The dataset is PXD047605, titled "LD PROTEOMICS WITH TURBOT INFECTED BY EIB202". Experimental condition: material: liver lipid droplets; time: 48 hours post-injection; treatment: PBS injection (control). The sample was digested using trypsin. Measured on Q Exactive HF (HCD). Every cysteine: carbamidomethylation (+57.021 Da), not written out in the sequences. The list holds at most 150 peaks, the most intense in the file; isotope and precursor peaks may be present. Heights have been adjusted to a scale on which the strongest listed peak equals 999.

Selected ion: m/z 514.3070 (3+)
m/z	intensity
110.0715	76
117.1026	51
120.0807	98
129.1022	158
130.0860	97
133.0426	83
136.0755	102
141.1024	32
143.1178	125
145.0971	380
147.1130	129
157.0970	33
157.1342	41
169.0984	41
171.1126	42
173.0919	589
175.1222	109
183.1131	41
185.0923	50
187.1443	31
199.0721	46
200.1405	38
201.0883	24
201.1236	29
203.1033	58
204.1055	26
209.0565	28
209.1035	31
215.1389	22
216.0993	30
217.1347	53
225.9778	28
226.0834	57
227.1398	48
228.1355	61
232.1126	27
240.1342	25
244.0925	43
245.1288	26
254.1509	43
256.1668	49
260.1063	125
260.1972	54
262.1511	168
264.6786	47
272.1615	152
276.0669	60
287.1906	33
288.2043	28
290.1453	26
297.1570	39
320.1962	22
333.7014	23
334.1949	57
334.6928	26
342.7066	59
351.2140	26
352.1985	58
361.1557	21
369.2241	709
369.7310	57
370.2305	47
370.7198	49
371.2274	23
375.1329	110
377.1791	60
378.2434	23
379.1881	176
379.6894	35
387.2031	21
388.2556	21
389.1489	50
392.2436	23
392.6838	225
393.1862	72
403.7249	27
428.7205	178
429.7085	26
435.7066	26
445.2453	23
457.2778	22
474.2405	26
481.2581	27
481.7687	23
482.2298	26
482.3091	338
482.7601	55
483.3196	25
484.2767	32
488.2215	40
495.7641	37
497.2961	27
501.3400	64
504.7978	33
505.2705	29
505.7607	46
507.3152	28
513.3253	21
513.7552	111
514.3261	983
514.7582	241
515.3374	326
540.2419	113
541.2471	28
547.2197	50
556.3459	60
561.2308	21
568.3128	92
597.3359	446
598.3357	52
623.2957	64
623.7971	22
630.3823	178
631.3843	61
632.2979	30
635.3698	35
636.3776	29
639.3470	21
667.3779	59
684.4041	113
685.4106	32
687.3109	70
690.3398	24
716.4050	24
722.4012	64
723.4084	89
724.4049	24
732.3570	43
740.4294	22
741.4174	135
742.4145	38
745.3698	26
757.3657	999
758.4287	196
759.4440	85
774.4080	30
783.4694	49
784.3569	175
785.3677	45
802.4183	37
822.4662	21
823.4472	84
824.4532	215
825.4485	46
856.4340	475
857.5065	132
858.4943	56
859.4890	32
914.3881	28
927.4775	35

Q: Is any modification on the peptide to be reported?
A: No.

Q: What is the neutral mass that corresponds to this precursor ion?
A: That works out to 1539.899 Da: (m/z − 1.00728) × 3.

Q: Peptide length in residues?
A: It contains 13 residues.

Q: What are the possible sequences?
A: KKAEVQVQELQLK (confident, 99%)

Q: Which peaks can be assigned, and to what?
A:
147.1130: y1
260.1972: y2
388.2556: y3
501.3400: y4
630.3823: y5
857.5065: y7
129.1022: b2++
457.2778: b4
556.3459: b5
684.4041: b6
342.7066: b6++
783.4694: b7
392.2436: b7++
130.0860: y1-NH3
371.2274: y3-NH3
740.4294: y6-H2O
741.4174: y6-NH3
370.7198: y6-H2O++
667.3779: b6-NH3
333.7014: b6-H2O++
334.1949: b6-NH3++
631.3843: y5 M+1
685.4106: b6 M+1
742.4145: y6-NH3 M+1
Probable second peptide in the scan: TAVCDIPPR (2+, m/z 514.76): b2 173.0919, b3 272.1615, y3 369.2241, y4 482.3091, b5 547.2197, y5 597.3359, y6 757.3657, y7 856.4340, y8 927.4775